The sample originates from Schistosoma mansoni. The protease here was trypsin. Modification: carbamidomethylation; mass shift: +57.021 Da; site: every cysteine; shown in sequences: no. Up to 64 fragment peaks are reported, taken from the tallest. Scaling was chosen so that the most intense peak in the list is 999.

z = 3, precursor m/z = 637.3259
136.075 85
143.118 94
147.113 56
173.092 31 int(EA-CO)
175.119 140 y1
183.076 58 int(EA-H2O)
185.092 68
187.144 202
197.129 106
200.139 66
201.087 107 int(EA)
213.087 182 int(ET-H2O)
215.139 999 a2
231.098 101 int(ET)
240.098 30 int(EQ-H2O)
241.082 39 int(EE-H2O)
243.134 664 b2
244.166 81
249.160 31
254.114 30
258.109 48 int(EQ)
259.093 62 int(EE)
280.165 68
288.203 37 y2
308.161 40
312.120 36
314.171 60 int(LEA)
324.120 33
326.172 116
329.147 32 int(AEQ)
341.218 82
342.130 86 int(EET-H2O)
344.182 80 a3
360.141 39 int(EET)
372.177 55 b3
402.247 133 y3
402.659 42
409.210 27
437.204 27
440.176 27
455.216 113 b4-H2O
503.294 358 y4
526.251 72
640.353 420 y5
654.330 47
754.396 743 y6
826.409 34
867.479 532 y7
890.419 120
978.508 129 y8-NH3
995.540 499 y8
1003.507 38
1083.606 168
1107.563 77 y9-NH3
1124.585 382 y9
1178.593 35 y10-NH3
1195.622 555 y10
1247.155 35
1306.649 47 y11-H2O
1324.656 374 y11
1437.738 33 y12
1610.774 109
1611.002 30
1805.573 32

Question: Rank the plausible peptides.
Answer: LEETLEAEQLNHTNLR (confidence 99%)

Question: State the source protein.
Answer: Tropomyosin II isoform 16 (S5TM20), residues 204 to 219 (shared; other genes: 1).